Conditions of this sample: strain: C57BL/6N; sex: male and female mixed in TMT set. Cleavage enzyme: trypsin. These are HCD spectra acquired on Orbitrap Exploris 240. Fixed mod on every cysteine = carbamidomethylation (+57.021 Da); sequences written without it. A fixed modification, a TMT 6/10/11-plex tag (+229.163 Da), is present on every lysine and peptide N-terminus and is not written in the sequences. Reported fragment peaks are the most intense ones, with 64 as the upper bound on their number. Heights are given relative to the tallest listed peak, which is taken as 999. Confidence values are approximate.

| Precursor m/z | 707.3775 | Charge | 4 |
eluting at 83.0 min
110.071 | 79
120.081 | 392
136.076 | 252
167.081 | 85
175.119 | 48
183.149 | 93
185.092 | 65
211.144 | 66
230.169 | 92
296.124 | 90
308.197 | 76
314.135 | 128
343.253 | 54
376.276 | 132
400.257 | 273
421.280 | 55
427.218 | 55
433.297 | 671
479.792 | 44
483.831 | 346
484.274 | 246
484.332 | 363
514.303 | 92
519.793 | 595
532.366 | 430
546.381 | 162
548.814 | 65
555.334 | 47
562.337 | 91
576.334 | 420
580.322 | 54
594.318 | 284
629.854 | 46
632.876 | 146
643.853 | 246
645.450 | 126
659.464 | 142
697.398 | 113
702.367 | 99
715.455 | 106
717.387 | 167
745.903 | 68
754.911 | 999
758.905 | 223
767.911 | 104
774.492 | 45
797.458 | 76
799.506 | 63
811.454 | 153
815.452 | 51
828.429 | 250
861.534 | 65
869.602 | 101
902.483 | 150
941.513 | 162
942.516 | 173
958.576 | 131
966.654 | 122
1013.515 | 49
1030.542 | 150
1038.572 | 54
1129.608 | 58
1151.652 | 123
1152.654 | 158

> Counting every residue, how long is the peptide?
The peptide is 19 residues long.

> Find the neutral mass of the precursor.
By the relation M = (m/z − 1.00728) × 4, M is 2825.481 Da.

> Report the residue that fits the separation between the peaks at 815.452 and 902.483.
The difference is 87.031, which corresponds to serine (S), residue mass 87.032.

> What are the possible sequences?
KPDPMCVFTYVQSLYNHLR
Confidence: 0.99
Next best: none close

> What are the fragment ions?
* 120.081 = immonium F
* 594.318 = b6 2+
* 400.257 = b3 2+
* 136.076 = immonium Y
* 643.853 = b7 2+
* 758.905 = b9-H2O 2+
* 717.387 = b8 2+
* 902.483 = y7
* 1030.542 = y8
* 767.911 = b9 2+
* 702.367 = y5
* 230.169 = whole tag
* 514.303 = b5 2+
* 110.071 = immonium H
* 799.506 = b3
* 1129.608 = y9
* 815.452 = y6
* 1013.515 = y8-NH3
* 175.119 = y1

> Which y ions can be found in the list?
y1, y5, y6, y7, y8 and y9.

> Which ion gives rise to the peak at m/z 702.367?
The signal at m/z 702.367 corresponds to y5, namely the last 5 residues (YNHLR), charge 1+.

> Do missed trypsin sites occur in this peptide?
None present.

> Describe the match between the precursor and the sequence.
The calculated value is m/z 707.3763, and the resulting error is +1.6 ppm.